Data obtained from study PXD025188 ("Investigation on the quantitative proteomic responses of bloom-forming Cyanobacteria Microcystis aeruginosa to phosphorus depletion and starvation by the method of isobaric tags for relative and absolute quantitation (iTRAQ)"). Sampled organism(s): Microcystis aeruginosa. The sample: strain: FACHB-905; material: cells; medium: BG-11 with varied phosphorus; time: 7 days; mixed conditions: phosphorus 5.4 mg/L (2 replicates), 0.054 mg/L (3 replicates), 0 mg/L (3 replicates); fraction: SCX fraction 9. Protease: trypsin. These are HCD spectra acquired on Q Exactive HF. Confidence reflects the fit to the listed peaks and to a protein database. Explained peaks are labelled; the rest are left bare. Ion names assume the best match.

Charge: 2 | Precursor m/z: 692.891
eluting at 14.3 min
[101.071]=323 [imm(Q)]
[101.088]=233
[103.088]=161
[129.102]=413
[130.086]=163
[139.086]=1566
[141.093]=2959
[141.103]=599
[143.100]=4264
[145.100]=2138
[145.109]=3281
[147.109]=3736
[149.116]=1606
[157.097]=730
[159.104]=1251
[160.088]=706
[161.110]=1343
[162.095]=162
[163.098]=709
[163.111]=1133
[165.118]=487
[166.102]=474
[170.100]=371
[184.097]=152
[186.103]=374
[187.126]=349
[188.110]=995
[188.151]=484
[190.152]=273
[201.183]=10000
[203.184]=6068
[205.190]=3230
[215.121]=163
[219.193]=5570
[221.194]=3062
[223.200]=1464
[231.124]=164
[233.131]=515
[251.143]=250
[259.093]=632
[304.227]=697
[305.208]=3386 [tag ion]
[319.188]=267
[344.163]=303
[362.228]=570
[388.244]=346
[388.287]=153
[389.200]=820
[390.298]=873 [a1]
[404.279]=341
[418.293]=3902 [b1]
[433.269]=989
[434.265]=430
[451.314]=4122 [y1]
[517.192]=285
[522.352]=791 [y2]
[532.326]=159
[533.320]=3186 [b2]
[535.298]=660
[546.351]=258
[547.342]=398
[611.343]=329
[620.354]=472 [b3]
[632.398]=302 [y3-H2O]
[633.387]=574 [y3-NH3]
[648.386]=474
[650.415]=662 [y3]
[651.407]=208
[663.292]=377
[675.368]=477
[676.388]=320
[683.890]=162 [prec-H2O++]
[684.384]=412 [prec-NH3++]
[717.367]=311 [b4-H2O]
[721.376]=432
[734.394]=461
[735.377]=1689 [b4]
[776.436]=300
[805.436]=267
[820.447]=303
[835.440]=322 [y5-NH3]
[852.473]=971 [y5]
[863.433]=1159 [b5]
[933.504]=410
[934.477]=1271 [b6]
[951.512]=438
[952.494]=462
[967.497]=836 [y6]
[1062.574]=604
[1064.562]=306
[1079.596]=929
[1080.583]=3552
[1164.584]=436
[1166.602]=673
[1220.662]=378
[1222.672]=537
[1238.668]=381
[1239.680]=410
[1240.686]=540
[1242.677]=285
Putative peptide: (+304.21)-IN(+0.98)SDQAK(+304.21)
Confidence in the match: 99%
Could also be: n/a
Monoisotopic mass: 1383.7819 Da
Cleavages seen: 6 of 6
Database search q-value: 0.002
From protein: Phasin family protein (MAE_54370, B0JGJ3)
Protein's organism: Microcystis aeruginosa
Observed mass: 1383.767 Da
Order taken from the database: none